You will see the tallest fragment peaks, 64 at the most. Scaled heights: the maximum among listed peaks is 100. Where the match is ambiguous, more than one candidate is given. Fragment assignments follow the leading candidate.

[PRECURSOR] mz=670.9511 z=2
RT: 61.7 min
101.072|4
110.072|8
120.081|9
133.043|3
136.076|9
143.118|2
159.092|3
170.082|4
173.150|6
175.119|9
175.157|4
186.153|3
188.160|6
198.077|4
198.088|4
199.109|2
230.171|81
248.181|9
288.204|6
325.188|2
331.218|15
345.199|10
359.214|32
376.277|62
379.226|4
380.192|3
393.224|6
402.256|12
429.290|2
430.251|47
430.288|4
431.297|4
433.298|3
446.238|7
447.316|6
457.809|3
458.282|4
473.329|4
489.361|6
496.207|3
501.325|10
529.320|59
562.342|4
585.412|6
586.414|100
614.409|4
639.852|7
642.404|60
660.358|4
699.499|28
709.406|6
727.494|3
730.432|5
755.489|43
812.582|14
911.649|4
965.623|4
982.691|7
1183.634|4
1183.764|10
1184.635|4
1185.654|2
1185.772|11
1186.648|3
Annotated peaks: y1 376.277; y2 489.361; y3 586.414; y4 699.499; y5 812.582; y6 911.649; y7 982.691; b1 359.214; b2 430.251; b3 529.320; b4 642.404; b5 755.489; b7 965.623; a1 331.218; a2 402.256; a3 501.325; a4 614.409; a5 727.494; intact tag 230.171
Best candidate: [TMT6plex]-EAVILPIK[TMT6plex]
Certainty: secure, 99%
Alternatives: none
Elemental formula: C58[13C]8H115N11[15N]2O15 | Monoisotopic mass: 1339.8845 Da | Bonds covered: 7 of 7

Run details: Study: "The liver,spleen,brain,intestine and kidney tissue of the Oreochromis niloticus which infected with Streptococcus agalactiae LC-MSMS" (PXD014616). The origin of the sample is Oreochromis niloticus niloticus. Sample conditions: fraction: 5. Proteins were cut into peptides with trypsin. Fragmentation was carried out by HCD, with Q Exactive as the instrument.